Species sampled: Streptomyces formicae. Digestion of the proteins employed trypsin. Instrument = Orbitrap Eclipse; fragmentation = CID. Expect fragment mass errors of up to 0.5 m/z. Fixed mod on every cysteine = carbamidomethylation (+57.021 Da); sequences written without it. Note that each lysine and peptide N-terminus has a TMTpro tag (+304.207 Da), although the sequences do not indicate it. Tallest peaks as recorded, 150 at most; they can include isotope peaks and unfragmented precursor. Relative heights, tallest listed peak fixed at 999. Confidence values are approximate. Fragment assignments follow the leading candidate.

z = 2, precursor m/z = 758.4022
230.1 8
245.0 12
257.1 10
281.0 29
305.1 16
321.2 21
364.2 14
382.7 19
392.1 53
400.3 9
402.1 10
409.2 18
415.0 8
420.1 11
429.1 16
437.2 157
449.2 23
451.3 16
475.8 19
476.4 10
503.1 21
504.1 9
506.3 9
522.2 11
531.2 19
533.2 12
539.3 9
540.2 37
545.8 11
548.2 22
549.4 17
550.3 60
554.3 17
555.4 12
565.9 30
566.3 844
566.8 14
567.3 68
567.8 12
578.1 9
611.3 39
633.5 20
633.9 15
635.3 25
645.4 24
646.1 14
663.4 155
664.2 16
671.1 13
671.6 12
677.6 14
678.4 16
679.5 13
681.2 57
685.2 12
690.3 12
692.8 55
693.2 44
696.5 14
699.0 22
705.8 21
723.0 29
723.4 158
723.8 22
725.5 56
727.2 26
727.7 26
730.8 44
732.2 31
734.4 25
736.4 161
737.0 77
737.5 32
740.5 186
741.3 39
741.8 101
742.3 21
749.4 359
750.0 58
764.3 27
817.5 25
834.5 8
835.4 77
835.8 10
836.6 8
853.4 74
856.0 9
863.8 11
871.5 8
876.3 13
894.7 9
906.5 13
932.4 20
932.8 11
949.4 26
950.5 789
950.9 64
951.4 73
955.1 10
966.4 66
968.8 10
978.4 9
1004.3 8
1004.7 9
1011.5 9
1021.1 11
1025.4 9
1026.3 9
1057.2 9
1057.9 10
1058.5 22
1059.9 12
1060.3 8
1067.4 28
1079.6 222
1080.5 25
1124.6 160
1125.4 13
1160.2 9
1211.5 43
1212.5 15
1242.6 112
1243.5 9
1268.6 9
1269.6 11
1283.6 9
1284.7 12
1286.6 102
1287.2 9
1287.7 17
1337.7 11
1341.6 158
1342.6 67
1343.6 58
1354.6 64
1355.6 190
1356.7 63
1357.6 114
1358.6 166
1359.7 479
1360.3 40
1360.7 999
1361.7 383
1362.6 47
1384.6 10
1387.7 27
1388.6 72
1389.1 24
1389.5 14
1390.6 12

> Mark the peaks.
437.2 is y3 +YVR | 566.3 is y4 +E | 681.2 is y5 +D | 853.4 is y7 +TA | 966.4 is y8 +L | 1124.6 is y10 +GT | 392.1 is b1 +S | 449.2 is b2 +G | 550.3 is b3 +T | 663.4 is b4 +L | 764.3 is b5 +T | 950.5 is b7 +AD | 1079.6 is b8 +E | 1242.6 is b9 +Y | 1341.6 is b10 +V | 548.2 is y4-H2O | 734.4 is y6-H2O | 949.4 is y8-NH3 | 645.4 is b4-H2O | 817.5 is b6-H2O | 932.4 is b7-H2O | 736.4 is a5 | 749.4 is prec-H2O 2+ | 664.2 is b4 isotope | 1080.5 is b8 isotope | 1125.4 is y10 isotope | 1243.5 is b9 isotope | 1342.6 is b10 isotope

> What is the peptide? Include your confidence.
SGTLTADEYVR (0.99)

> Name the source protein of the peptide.
Calcium binding protein (KY5_7596, A0A291QMA9), residues 113 to 123.

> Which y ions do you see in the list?
y3, y4, y5, y7, y8 and y10.

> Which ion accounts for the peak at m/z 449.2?
The signal at m/z 449.2 corresponds to b2, namely the first 2 residues (SG), charge 1+.

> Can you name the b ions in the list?
b1, b2, b3, b4, b5, b7, b8, b9 and b10.